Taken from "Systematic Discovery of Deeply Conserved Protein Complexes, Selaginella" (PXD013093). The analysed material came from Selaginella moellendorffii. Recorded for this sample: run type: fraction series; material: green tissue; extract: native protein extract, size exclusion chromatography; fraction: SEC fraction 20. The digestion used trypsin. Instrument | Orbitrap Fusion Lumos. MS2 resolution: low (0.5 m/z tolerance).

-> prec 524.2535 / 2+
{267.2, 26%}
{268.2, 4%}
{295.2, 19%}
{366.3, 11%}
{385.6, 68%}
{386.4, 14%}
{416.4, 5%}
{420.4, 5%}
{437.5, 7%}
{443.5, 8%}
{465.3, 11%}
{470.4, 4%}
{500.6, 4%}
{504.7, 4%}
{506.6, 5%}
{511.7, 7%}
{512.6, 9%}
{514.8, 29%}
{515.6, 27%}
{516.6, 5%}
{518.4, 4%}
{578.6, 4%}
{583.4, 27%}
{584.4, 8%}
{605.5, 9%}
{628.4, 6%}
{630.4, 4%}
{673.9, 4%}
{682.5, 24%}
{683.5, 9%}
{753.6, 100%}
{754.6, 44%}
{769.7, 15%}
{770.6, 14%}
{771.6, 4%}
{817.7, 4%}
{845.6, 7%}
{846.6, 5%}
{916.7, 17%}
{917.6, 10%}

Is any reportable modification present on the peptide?
No.

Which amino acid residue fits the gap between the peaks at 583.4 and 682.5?
The observed gap, 99.1, agrees with the residue mass of valine (V), 99.1.

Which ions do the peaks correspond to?
420.4 is y4, 583.4 is y5 +Y, 682.5 is y6 +V, 753.6 is y7 +A, 916.7 is y8 +Y, 295.2 is b2 +MY, 366.3 is b3 +A, 465.3 is b4 +V, 628.4 is b5 +Y, 267.2 is a2, 437.5 is a4, 584.4 is y5 iso1, 683.5 is y6 iso1, 754.6 is y7 iso1, 917.6 is y8 iso1

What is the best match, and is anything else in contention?
MYAVYAAMK
Est. probability: 99%
Also possible: -

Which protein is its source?
Carbamoyl phosphate synthase arginine-specific large chain, chloroplastic (SELMODRAFT_440891, D8RF71), residues 530 to 538 (shared; other genes: 1).

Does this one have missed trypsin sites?
Missed cleavages: none.

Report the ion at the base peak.
Identity of m/z 753.6: y7 - the last 7 residues (AVYAAMK), charge 1+.